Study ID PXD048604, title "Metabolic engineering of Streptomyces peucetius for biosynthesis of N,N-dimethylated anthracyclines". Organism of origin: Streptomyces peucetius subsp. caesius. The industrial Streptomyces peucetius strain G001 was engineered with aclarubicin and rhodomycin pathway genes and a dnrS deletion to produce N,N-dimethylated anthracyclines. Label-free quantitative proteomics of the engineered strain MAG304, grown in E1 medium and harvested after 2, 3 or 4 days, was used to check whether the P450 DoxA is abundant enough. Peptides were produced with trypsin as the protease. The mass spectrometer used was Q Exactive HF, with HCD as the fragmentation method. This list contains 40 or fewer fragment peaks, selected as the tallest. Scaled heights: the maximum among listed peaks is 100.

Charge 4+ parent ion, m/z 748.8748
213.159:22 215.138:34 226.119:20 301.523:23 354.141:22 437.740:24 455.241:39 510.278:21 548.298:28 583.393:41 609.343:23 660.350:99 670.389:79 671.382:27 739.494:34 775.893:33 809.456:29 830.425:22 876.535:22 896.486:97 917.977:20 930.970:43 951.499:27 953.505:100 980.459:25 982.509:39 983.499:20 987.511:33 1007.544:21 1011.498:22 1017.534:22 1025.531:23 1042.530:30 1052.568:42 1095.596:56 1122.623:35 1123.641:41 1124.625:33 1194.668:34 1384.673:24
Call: no reliable match